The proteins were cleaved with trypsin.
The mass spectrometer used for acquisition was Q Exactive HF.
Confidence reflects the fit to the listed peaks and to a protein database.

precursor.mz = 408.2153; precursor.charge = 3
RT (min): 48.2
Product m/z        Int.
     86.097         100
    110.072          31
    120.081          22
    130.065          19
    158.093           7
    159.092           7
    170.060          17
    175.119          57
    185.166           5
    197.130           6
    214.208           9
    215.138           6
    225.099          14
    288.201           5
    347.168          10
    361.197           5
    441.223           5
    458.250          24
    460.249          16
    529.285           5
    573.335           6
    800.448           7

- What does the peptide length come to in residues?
  11 residues in total.

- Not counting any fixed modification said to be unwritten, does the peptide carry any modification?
  None to report.

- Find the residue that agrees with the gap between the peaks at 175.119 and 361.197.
  The residue mass of tryptophan (W) is 186.079, which matches the gap of 186.078.

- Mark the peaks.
  175.12 y1; 361.20 y2; 458.25 y3; 529.29 y4; 800.45 y7; 158.09 y1-NH3; 441.22 y3-NH3; 460.25 y8-H2O 2+; 225.10 HS internal; 86.10 immonium L/I; 110.07 immonium H; 159.09 immonium W

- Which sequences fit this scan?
  VADHSALAPWR (prob. 99%)

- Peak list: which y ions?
  y1, y2, y3, y4 and y7.

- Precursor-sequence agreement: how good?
  By calculation the m/z is 408.2158, which means an error of -1.1 ppm.

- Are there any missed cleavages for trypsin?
  No.